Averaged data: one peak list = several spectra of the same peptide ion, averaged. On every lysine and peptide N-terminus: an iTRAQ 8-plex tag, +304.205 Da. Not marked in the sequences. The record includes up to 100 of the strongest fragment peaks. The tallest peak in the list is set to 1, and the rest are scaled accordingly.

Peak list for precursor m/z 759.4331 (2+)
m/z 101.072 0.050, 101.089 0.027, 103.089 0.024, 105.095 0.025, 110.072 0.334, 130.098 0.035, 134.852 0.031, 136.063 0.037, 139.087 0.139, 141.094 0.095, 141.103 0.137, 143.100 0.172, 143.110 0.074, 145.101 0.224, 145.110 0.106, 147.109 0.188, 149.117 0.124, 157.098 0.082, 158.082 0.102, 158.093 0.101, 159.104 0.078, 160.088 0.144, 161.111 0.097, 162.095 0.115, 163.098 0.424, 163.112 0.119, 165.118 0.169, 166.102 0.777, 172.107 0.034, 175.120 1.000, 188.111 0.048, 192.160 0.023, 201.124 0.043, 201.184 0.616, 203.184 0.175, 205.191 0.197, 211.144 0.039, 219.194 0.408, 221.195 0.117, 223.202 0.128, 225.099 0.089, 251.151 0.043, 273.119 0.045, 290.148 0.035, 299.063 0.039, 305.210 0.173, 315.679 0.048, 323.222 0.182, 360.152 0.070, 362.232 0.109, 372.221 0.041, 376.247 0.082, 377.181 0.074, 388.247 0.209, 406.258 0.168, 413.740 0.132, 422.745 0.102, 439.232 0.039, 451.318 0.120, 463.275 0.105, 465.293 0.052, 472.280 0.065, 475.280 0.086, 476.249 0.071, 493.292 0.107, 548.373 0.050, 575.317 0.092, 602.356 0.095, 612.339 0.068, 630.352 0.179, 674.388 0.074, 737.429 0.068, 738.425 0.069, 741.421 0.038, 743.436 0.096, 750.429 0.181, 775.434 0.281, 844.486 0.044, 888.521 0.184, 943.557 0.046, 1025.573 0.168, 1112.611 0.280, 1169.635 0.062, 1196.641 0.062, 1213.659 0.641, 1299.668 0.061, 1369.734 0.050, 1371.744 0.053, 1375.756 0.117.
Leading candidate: TSHITVVVSDR, 99%
Explained intensity: 37%
Source protein: Large ribosomal subunit protein uL22 (rplV, P61175)
Residues: 100-110
Taxon: Escherichia coli
Ions assigned: imm(H) at 110.072 | y1-NH3 at 158.093 | y1 at 175.120 | y2-NH3 at 273.119 | y2 at 290.148 | tag ion at 305.210 | y3-NH3 at 360.152 | y3 at 377.181 | b1 at 406.258 | b5-H2O 2+ at 413.740 | b5 2+ at 422.745 | int. SHIT at 439.232 | b6-H2O 2+ at 463.275 | a2 at 465.293 | b6 2+ at 472.280 | b2-H2O at 475.280 | y4 at 476.249 | b2 at 493.292 | y5 at 575.317 | a3 at 602.356 | b3-H2O at 612.339 | b3 at 630.352 | y6 at 674.388 | b4 at 743.436 | p-H2O 2+ at 750.429 | y7 at 775.434 | b5 at 844.486 | y8 at 888.521 | b6 at 943.557 | y9 at 1025.573 | y10 at 1112.611

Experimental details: Organism(s): Escherichia coli. Precursor fragmentation: HCD.